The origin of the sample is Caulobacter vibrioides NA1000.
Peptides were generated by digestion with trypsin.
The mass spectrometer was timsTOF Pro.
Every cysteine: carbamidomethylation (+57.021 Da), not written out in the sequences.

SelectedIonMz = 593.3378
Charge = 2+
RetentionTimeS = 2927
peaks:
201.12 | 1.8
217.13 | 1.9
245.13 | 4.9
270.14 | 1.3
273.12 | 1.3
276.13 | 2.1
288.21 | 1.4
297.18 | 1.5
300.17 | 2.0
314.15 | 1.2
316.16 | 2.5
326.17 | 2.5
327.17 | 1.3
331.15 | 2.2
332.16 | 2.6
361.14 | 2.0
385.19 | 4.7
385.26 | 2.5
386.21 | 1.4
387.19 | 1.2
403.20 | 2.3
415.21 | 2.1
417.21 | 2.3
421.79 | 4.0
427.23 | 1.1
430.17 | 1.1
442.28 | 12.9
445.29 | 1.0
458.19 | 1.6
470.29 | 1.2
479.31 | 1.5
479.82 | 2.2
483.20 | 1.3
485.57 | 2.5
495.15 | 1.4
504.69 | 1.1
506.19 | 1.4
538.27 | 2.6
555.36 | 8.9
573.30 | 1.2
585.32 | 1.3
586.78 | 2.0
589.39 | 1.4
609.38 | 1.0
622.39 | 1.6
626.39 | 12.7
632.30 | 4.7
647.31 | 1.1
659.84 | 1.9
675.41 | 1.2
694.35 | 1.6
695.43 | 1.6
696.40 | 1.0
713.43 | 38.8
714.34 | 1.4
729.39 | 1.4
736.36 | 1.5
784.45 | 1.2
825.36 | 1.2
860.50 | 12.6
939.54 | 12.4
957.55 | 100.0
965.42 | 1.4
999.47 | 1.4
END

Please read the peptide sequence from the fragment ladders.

Precursor m/z = 593.3378, charge = 2+, neutral mass = 1184.661 Da.

For the y series, read from the C-terminus and start from water plus a proton (19.018):
y2 288.21: +269.19 = a gap consistent with L/I + R
y3 385.26: +97.05 = P
y4 442.28: +57.02 = G
y5 555.36: +113.08 = L/I
y6 626.39: +71.03 = A
y7 713.43: +87.04 = S
y8 860.50: +147.07 = F
y9 957.55: +97.05 = P
From the end of the y ladder to the whole peptide (MH+): 228.12 = a gap consistent with D + L/I, or E + V

Together the steps give {228.12}PFSALGP{269.19}, with each open stretch written as its mass. Mass does not tell L from I, so L stands for either.

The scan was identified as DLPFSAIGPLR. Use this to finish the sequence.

228.12: DL, 228.111 by calculation
269.19: LR, 269.185 by calculation
Calculated mass 1184.655 Da; observed 1184.661 Da.

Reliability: 99%
Ion assignments:
957.55 → y9
713.43 → y7
442.28 → y4
626.39 → y6
860.50 → y8
939.54 → y9-H2O
555.36 → y5
245.13 → internal PF
332.16 → internal PFS
326.17 → b3
385.26 → y3
403.20 → internal PFSA
201.12 → a2
695.43 → y7-H2O
288.21 → y2
314.15 → internal PFS-H2O
573.30 → internal PFSAIG
696.40 → y7-NH3